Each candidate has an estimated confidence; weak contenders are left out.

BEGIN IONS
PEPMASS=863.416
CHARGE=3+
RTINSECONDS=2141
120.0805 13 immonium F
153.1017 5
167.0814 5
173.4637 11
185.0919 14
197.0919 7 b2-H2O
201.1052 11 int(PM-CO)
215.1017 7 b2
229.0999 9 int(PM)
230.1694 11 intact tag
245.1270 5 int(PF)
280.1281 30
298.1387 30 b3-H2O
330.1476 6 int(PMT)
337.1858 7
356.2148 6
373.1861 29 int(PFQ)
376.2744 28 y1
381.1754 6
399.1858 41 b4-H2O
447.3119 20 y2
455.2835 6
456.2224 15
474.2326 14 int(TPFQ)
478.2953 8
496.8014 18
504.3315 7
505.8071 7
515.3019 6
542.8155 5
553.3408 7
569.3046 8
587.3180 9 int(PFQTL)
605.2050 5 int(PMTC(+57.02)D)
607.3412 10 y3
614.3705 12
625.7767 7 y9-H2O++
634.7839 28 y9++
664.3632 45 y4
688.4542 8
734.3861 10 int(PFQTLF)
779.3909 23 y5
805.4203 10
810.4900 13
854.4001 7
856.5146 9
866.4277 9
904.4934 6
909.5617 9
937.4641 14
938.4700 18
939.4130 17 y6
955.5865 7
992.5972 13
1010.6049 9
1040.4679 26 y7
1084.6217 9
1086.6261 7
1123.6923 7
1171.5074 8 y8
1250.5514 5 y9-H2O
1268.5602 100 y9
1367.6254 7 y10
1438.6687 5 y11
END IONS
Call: (+42.01)-ATTTPFQTLFAVPMTC(+57.02)DGC(+57.02)AK(+229.16)
Confidence in the match: 99%
Formula: C110[13C]4H179N26[15N]O35S3
Share of listed intensity explained: 61%
Bonds covered: 12 of 20
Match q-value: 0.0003
Protein: Superoxide dismutase 1 copper chaperone (CTHT_0071390, G0SFM6)
Neutral mass: 2587.226 Da
Order not shown by the fragments: A1-T2, T3-F10

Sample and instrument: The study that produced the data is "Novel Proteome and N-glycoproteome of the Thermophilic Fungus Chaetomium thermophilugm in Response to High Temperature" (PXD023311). The sample was sourced from Thermochaetoides thermophila. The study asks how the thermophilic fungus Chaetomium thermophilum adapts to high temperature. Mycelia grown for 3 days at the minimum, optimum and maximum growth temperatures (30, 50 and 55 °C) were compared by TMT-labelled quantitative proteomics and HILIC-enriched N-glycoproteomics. Sample conditions: strain: CGMCC 3.17990; material: mycelium; medium: CCM medium; time: 3 days growth; temperature: 30, 50 and 55 °C mixed in one TMT set; fraction: 13. For digestion, trypsin was used. Measured on Q Exactive Plus (HCD).